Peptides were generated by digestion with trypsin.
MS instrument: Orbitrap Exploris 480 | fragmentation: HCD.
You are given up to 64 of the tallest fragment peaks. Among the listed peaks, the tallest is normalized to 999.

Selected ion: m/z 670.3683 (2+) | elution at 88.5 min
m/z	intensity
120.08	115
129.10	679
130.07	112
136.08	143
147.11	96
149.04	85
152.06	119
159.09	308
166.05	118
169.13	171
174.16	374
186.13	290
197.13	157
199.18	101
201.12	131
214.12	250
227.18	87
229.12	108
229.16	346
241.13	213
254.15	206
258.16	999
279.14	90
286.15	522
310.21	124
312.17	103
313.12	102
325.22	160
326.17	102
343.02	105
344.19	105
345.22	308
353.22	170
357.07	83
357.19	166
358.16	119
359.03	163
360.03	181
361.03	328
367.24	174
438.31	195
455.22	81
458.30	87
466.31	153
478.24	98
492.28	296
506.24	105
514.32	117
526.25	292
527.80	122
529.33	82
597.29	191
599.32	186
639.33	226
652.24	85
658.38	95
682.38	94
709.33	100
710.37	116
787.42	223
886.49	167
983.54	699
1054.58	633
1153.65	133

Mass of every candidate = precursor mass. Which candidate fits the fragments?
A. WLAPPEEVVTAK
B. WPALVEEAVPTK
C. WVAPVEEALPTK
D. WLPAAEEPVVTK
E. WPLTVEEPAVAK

C
Matches (b and y ions) = 2 for A, 3 for B, 14 for C, 2 for D and 2 for E.

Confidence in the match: 99%
What each peak is:
129.10	y1-H2O
147.11	y1
159.09	W immonium
258.16	a2
286.15	b2
326.17	internal PVE
345.22	y3
357.19	b3
358.16	internal VEE
367.24	internal VAPV
458.30	y4
492.28	y9 2+
526.25	internal PVEEA
527.80	y10 2+
529.33	y5
639.33	internal PVEEAL
658.38	y6
787.42	y7
886.49	y8
983.54	y9
1054.58	y10
1153.65	y11